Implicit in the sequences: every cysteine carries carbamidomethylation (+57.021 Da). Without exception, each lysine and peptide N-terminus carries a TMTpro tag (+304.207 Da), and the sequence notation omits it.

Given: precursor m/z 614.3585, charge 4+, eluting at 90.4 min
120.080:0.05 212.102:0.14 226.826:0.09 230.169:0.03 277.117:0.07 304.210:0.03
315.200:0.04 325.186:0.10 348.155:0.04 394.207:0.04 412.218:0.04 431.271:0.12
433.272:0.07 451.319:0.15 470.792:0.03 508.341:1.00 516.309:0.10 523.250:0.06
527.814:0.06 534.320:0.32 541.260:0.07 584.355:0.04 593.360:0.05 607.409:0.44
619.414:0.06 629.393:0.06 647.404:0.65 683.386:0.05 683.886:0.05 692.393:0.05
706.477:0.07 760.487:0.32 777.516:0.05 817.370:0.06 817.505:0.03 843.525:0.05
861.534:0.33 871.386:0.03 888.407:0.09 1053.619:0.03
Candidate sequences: {"GATLLTPNLSEFEAVVGK": 0.99}
Molecular formula: C99[13C]14H186N22[15N]4O33; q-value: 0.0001; Neutral mass: 2453.405 Da
Ion assignments:
451.319 y1
508.341 y2
607.409 y3
304.210 y3 2+
706.477 y4
777.516 y5
1053.619 y7
433.272 b2
534.320 b3
647.404 b4
760.487 b5
861.534 b6
683.386 y10-NH3 2+
516.309 b3-H2O
629.393 b4-H2O
843.525 b6-H2O
212.102 PN internal
277.117 EF internal
325.186 PNL internal
348.155 FEA internal
412.218 PNLS internal
541.260 PNLSE internal
120.080 Imm-F
683.886 y10-NH3 2+ 13C

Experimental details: Protein cleavage by trypsin. Spectrometer: Orbitrap Fusion Lumos.